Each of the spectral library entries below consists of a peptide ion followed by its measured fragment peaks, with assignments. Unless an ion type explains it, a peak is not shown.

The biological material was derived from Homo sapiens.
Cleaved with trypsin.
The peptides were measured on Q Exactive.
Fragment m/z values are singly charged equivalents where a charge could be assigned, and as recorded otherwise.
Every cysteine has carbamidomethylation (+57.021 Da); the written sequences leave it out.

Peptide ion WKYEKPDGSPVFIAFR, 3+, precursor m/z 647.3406
136.075 20 imm. Y
159.091 82 imm. W
175.119 23 y1
298.155 49 b2-17
393.226 25 y3
425.252 23 y7^2
506.312 28 y4
653.376 100 y5
752.448 21 y6
849.498 48 y7
993.541 25 y9
1205.631 81 y11
1333.729 27 y12
1625.832 31 y14
Probability correct: 0.99